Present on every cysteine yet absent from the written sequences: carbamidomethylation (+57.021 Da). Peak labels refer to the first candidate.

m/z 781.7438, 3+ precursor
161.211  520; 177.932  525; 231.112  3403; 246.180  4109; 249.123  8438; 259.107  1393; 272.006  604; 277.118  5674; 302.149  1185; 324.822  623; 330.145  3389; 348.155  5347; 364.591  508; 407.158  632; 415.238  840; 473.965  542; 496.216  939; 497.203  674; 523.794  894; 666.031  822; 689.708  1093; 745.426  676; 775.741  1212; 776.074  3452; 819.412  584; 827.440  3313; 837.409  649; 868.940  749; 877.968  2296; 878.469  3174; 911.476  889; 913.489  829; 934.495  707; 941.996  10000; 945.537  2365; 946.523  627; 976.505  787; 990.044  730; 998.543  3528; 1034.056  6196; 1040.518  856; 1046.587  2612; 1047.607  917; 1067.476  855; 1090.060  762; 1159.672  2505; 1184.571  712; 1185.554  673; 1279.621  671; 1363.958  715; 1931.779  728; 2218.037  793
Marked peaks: y2 = 246.18, a2 = 249.12, b2-H2O = 259.11, b2 = 277.12, b3-H2O = 330.15, b3 = 348.16, y9++ = 523.79, y18+++ = 666.03, y19+++ = 689.71, y6 = 745.43, prec-H2O+++ = 775.74, prec-NH3+++ = 776.07, y14++ = 827.44, y15++ = 877.97, y15++ 13C = 878.47, y16++ = 913.49, y17++ = 942.00, y8 = 945.54, b18-NH3++ = 976.51, y18-NH3++ = 990.04, y18++ = 998.54, y19++ = 1034.06, b19-H2O++ = 1040.52, y9 = 1046.59, b10-H2O = 1067.48, b20-H2O++ = 1090.06, y10 = 1159.67, b11 = 1184.57, b12-H2O = 1279.62
Suggested sequence: EFALGATHEEVITSLVRDEVK (99%)
Mods: none
Chemical formula: C103H167N27O35
Monoisotopic mass: 2342.2118 Da
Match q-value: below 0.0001
Protein match: Proline--tRNA ligase (proS, O31755)
Residues: 103-123
Species: Bacillus subtilis
Precursor neutral mass: 2342.210 Da
Residues the ladder does not order: E1-F2, H8-V11, S14-L15, V16-E19, V20-K21

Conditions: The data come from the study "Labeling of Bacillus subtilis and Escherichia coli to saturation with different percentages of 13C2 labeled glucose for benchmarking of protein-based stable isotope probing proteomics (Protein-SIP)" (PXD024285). Organisms in this study: Escherichia coli and Bacillus subtilis subsp. subtilis 6051-HGW. The protease here was trypsin. Data were collected with HCD fragmentation on Q Exactive Plus.